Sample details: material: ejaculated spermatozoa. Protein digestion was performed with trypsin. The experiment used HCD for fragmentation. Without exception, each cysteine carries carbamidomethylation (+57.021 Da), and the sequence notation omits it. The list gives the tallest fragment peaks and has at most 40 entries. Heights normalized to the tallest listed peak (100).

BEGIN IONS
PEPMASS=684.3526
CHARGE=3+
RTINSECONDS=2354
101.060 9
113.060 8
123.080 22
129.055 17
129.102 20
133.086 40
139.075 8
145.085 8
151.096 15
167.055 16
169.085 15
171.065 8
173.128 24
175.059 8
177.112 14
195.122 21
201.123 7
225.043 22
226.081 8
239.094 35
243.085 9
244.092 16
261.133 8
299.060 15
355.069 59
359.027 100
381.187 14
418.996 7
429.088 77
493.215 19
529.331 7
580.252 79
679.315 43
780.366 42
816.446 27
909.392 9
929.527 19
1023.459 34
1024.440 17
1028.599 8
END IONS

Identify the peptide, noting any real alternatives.
SLSKIASELVNETVSACSR
Estimated confidence: firm, 99%

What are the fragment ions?
580.252 (y5), 679.315 (y6), 780.366 (y7), 1023.459 (y9), 816.446 (b8), 173.128 (a2), 929.527 (b9), 493.215 (y4), 1028.599 (b10), 201.123 (b2), 529.331 (b5)

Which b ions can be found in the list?
b2, b5, b8, b9 and b10.

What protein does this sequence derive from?
A-kinase anchor protein 3 (AKAP3, O75969), residues 170 to 188.

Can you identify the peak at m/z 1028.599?
m/z 1028.599: b10, the first 10 residues (SLSKIASELV), charge 1+.